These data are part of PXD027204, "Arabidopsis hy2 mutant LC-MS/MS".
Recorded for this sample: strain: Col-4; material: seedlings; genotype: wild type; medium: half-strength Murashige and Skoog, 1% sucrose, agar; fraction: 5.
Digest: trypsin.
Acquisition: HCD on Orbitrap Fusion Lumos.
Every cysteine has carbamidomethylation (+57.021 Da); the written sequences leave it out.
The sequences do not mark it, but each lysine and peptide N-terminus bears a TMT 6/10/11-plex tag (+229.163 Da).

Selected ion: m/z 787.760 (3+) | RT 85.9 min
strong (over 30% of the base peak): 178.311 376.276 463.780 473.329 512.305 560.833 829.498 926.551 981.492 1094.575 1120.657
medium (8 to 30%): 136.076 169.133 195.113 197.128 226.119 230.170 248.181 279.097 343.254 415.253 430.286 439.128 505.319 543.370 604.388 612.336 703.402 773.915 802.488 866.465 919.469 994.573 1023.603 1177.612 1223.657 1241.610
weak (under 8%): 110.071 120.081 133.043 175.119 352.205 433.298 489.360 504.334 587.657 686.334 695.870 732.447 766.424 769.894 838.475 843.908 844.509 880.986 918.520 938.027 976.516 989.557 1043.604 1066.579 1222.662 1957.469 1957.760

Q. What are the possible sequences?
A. {"SLLCYDIM[Oxidation]PPPPQVEK": 0.99}

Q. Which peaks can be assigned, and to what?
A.
m/z 133.043: imm. C(cam)
m/z 136.076: imm. Y
m/z 195.113: internal-PP
m/z 226.119: internal-PQ
m/z 230.170: intact tag
m/z 279.097: internal-YD
m/z 376.276: y1+
m/z 415.253: y5++
m/z 430.286: b2+
m/z 439.128: internal-CYD
m/z 463.780: y6++
m/z 505.319: y2+
m/z 512.305: y7++
m/z 543.370: b3+
m/z 560.833: y8++
m/z 604.388: y3+
m/z 703.402: b4+
m/z 732.447: y4+
m/z 766.424: p-CH4SO+++
m/z 829.498: y5+
m/z 838.475: a5+
m/z 866.465: b5+
m/z 926.551: y6+
m/z 981.492: b6+
m/z 1023.603: y7+
m/z 1066.579: a7+
m/z 1094.575: b7+
m/z 1120.657: y8+
m/z 1177.612: b8-CH4SO+
m/z 1241.610: b8+

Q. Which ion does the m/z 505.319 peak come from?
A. Ion: y2+. m/z: 505.319. Corresponds to the last 2 residues (EK), charge 1+.

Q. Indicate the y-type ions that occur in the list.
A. y1, y2, y3, y4, y5, y6, y7 and y8.